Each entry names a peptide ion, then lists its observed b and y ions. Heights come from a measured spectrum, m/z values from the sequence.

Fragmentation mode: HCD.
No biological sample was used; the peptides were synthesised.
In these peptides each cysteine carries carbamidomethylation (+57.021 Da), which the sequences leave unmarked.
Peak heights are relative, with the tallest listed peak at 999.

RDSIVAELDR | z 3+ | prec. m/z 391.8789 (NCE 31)
175.119 583 y1
202.119 24 y3(2+)
236.629 13 b4(2+)
272.135 50 b2
290.146 222 y2
321.682 17 b6(2+)
351.693 34 y6(2+)
359.167 308 b3
386.203 35 b7(2+)
403.230 490 y3
472.251 961 b4
509.264 5 y9(2+)
532.273 540 y4
571.320 598 b5
603.310 999 y5
642.357 192 b6
702.378 126 y6
771.400 70 b7

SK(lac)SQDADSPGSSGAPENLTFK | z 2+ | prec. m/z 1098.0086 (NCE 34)
147.113 462 y1
288.155 999 b2
294.181 201 y2
375.187 503 b3
395.229 407 y3
622.356 249 y5
848.451 943 y7
1063.542 301 y10
1304.648 883 y13

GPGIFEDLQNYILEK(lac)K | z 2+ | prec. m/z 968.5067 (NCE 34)
147.113 310 y1
155.081 557 b2
212.103 999 b3
325.187 280 b4
347.229 730 y2
476.271 207 y3
589.356 354 y4
702.440 90 y5
979.546 136 y7
1107.604 101 y8

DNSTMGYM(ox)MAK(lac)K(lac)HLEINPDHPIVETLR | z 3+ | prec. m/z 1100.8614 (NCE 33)
175.119 189 y1
230.077 351 b2
288.203 36 y2
317.109 99 b3
389.251 121 y3
414.253 31 y7(2+)
418.157 46 b4
482.782 97 y8(2+)
518.293 97 y4
549.197 18 b5
588.822 127 y10(2+)
617.362 107 y5
645.844 48 y11(2+)
702.386 41 y12(2+)
730.446 70 y6
766.907 38 y13(2+)
823.449 31 y14(2+)
827.499 999 y7
891.979 91 y15(2+)
964.557 733 y8
992.037 104 y16(2+)
1079.584 74 y9
1092.095 75 y17(2+)
1127.613 73 y18(2+)
1176.637 444 y10
1193.133 85 y19(2+)
1266.651 36 y20(2+)
1290.680 249 y11
1403.764 125 y12
1532.807 129 y13
1645.891 67 y14
1782.950 74 y15

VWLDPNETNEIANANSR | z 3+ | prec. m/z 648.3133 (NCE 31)
175.119 171 y1
262.151 51 y2
286.155 622 b2
316.659 15 y6(2+)
376.194 65 y3
399.239 92 b3
447.231 187 y4
514.266 116 b4
561.274 500 y5
611.319 46 b5
632.311 999 y6
715.337 72 y13(2+)
725.362 64 b6
745.395 451 y7
854.404 71 b7
874.438 202 y8
922.432 18 y16(2+)
955.452 18 b8
988.481 117 y9
1069.495 15 b9
1089.528 36 y10
1198.537 162 b10
1218.571 11 y11
1429.667 9 y13

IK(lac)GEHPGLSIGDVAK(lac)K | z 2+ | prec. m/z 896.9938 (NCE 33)
147.113 208 y1
314.207 238 b2
347.229 589 y2
371.229 179 b3
418.266 300 y3
496.264 53 b9(2+)
500.271 172 b4
517.334 281 y4
578.832 56 y11(2+)
632.361 32 y5
637.330 641 b5
638.830 177 b12(2+)
647.362 69 y12(2+)
689.383 189 y6
734.383 36 b6
740.394 179 y14(2+)
791.405 80 b7
802.467 89 y7
823.941 19 b15(2+)
840.452 159 y15(2+)
889.499 145 y8
904.489 117 b8
991.521 106 b9
1002.583 40 y9
1059.604 136 y10
1104.605 62 b10
1156.657 999 y11
1161.626 29 b11
1276.653 369 b12
1293.716 81 y12
1375.722 166 b13
1446.759 360 b14
1479.780 159 y14
1646.875 80 b15

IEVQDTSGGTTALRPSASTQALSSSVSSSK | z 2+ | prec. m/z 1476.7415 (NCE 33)
147.113 124 y1
234.145 314 y2
243.134 485 b2
321.177 347 y3
342.202 163 b3
408.209 992 y4
507.277 416 y5
594.309 233 y6
681.341 444 y7
768.373 604 y8
881.457 303 y9
952.495 260 y10
1036.516 235 b21(2+)
1090.561 203 y23(2+)
1184.601 999 y25(2+)
1242.115 244 y26(2+)
1268.633 179 y13
1306.144 201 y27(2+)
1355.678 578 y28(2+)
1420.199 141 y29(2+)
1429.728 410 b14
1523.755 262 y16

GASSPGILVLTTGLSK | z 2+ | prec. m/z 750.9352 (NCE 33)
129.066 229 b2
147.113 203 y1
216.098 187 b3
234.145 175 y2
303.130 37 b4
347.229 46 y3
404.250 166 y4
505.298 289 y5
570.288 41 b7
599.874 400 y12(2+)
606.346 466 y6
719.430 679 y7
818.498 758 y8
931.582 999 y9
1044.666 158 y10
1101.688 376 y11
1198.741 964 y12
1285.773 74 y13

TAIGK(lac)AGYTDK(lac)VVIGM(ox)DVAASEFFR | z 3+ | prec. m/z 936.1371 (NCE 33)
173.092 116 b2
175.119 217 y1
272.160 23 b5(2+)
286.176 51 b3
322.187 81 y2
343.198 33 b4
468.245 17 b9(2+)
469.256 150 y3
543.314 140 b5
598.298 120 y4
614.351 140 b6
625.817 97 b11(2+)
671.372 42 b7
675.351 73 b12(2+)
679.824 11 y12(2+)
685.330 356 y5
756.367 473 y6
827.405 999 y7
834.436 176 b8
926.473 473 y8
935.483 263 b9
936.464 86 y16(2+)
1041.500 487 y9
1050.510 186 b10
1068.520 182 y18(2+)
1188.535 154 y10
1232.607 103 y21(2+)
1245.557 729 y11
1250.626 307 b11
1317.660 17 y23(2+)
1349.695 157 b12
1358.641 372 y12
1448.763 93 b13
1457.709 161 y13
1556.778 26 y14

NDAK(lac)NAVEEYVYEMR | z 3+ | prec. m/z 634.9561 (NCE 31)
175.119 226 y1
230.077 109 b2
299.636 30 y4(2+)
301.114 125 b3
306.159 368 y2
308.140 80 b5(2+)
343.659 85 b6(2+)
349.171 39 y5(2+)
393.193 57 b7(2+)
430.702 8 y6(2+)
435.202 227 y3
457.714 33 b8(2+)
495.223 4 y7(2+)
501.230 181 b4
522.236 33 b9(2+)
559.745 7 y8(2+)
598.265 999 y4
615.273 132 b5
686.310 436 b6
697.334 536 y5
785.379 101 b7
860.397 367 y6
914.421 54 b8
989.440 237 y7
1043.464 65 b9
1118.482 289 y8
1217.551 26 y9
1288.588 7 y10
1402.631 4 y11

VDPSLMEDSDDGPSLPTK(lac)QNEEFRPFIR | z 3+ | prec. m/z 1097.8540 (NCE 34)
175.119 275 y1
288.203 56 y2
512.271 78 b5
532.324 124 y4
867.452 509 y13(2+)
1016.037 191 y16(2+)
1044.547 999 y17(2+)
1102.061 247 y18(2+)
1159.574 79 y19(2+)
1203.090 273 y20(2+)
1260.604 182 y21(2+)
1325.125 182 y22(2+)
1390.645 198 y23(2+)

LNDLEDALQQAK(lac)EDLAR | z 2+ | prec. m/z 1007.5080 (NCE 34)
175.119 597 y1
228.134 305 b2
246.156 186 y2
343.161 999 b3
359.240 362 y3
456.245 100 b4
474.267 217 y4
603.310 251 y5
771.352 131 b7
803.426 267 y6
874.463 602 y7
1002.521 431 y8
1130.580 705 y9
1243.664 603 y10
1314.701 376 y11
1429.728 564 y12
1558.771 384 y13

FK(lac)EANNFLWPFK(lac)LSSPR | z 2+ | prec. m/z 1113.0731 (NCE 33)
175.119 49 y1
272.172 80 y2
348.192 231 b2
359.204 62 y3
446.236 97 y4
477.234 152 b3
548.271 36 b4
559.320 119 y5
595.322 13 y9(2+)
662.314 14 b5
759.436 45 y6
776.357 21 b6
906.504 35 y7
923.426 33 b7
1003.557 999 y8
1189.636 571 y9
1302.720 326 y10
1449.789 156 y11
1563.832 103 y12
1677.875 78 y13
1748.912 69 y14
1877.954 64 y15

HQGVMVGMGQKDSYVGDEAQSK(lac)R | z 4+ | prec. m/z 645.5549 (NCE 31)
175.119 285 y1
231.637 26 y3(2+)
266.125 285 b2
277.131 18 b5(2+)
295.666 79 y4(2+)
323.146 55 b3
326.665 33 b6(2+)
331.185 111 y5(2+)
355.176 62 b7(2+)
375.235 142 y2
395.706 7 y6(2+)
420.696 12 b8(2+)
422.215 260 b4
423.534 6 b12(3+)
449.207 19 b9(2+)
452.545 10 b13(3+)
453.220 25 y7(2+)
462.267 883 y3
476.220 39 y12(3+)
481.731 16 y8(2+)
531.265 20 y9(2+)
553.255 350 b5
558.929 3 b16(3+)
577.284 16 b11(2+)
590.326 999 y4
634.797 82 b12(2+)
640.286 8 b18(3+)
652.324 356 b6
656.312 3 y11(2+)
661.363 739 y5
663.965 2 b19(3+)
676.321 10 y18(3+)
678.313 313 b13(2+)
709.345 279 b7
735.661 1 b21(3+)
753.024 1 y20(3+)
759.845 274 b14(2+)
777.873 5 y13(2+)
790.405 216 y6
802.367 4 b22(3+)
809.379 73 b15(2+)
837.890 20 b16(2+)
840.385 184 b8
841.903 4 y14(2+)
870.413 27 y15(2+)
895.403 272 b17(2+)
897.407 60 b9
905.432 101 y7
935.934 12 y16(2+)
959.925 54 b18(2+)
962.454 406 y8
964.444 63 y17(2+)
995.443 15 b19(2+)
1013.979 6 y18(2+)
1025.466 155 b10
1059.473 4 b20(2+)
1061.522 23 y9
1102.989 2 b21(2+)
1153.561 15 b11
1268.587 21 b12
1311.618 8 y11
1355.620 7 b13
1426.645 4 y12
1518.683 1 b14
1617.751 2 b15